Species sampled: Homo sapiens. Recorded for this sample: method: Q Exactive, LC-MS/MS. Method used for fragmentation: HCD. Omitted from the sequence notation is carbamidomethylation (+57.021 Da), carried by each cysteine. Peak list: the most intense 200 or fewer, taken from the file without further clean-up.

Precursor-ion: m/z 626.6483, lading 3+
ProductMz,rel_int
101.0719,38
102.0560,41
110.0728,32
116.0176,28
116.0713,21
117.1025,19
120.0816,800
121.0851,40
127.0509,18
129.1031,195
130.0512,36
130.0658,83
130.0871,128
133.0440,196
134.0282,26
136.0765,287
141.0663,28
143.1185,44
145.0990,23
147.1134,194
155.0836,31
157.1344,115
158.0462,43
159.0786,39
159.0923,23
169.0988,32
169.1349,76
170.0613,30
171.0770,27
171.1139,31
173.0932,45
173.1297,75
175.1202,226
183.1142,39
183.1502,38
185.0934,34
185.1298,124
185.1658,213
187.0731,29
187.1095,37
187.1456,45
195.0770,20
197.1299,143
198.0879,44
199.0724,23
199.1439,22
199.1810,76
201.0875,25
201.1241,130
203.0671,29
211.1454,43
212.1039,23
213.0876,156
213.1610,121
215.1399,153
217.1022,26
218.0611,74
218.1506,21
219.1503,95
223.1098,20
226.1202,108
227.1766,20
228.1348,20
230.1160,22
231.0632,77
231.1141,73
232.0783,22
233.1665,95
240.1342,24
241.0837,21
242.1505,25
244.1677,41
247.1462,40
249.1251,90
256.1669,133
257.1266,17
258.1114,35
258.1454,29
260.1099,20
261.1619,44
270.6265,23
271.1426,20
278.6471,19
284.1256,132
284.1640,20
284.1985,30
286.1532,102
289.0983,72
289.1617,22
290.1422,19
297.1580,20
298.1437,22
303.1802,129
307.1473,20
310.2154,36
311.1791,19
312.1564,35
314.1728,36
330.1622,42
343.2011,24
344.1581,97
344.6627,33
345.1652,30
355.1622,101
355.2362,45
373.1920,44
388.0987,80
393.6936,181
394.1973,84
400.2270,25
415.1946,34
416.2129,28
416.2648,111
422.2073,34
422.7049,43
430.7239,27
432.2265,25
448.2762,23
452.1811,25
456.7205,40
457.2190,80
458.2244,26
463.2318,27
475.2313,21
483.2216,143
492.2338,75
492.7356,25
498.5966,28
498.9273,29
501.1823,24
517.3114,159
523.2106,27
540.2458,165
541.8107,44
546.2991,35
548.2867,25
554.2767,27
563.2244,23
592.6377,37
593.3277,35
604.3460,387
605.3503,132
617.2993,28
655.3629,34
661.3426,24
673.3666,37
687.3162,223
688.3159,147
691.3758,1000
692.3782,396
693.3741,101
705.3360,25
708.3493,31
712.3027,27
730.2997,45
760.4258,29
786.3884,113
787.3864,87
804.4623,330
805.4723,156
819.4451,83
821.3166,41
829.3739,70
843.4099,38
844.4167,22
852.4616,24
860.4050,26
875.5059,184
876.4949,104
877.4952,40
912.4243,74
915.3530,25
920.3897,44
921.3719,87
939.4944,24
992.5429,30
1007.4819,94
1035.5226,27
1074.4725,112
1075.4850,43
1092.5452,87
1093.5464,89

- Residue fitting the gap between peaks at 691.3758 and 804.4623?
  The peaks are 113.0865 apart, matching leucine or isoleucine (L/I) with residue mass 113.0841.

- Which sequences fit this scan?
  PDAAQGFVGCALSSTIQR [confident]

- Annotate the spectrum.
  imm(Q): 101.0719
imm(F): 120.0816
imm(F) M+1: 121.0851
imm(C(cam)): 133.0440
AL-CO internal: 157.1344
DA-CO internal: 159.0786
LS-CO internal: 173.1297
y(1): 175.1202
LS-H2O internal: 183.1142
a(2): 185.0934
AL internal: 185.1298
DA internal: 187.0731
TI-CO internal: 187.1456
b(2)-H2O: 195.0770
TI-H2O internal: 197.1299
LS internal: 201.1241
b(2): 213.0876
TI internal: 215.1399
GC internal: 218.0611
FV-CO internal: 219.1503
CA internal: 232.0783
IQ internal: 242.1505
FV internal: 247.1462
AQG internal: 257.1266
DAA internal: 258.1114
AAQ internal: 271.1426
b(3): 284.1256
y(2)-NH3: 286.1532
GCA internal: 289.0983
y(2): 303.1802
TIQ internal: 343.2011
b(4): 355.1622
y(3): 416.2648
QGFV internal: 432.2265
b(5): 483.2216
y(4): 517.3114
b(6)-NH3: 523.2106
b(6): 540.2458
y(5): 604.3460
y(5) M+1: 605.3503
y(12)-NH3++: 661.3426
y(6)-H2O: 673.3666
b(7): 687.3162
b(7) M+1: 688.3159
y(6): 691.3758
y(6) M+1: 692.3782
b(8): 786.3884
b(8) M+1: 787.3864
y(7): 804.4623
y(7) M+1: 805.4723
b(9): 843.4099
b(9) M+1: 844.4167
y(8): 875.5059
y(9): 1035.5226
b(11): 1074.4725
b(11) M+1: 1075.4850
y(10): 1092.5452
y(10) M+1: 1093.5464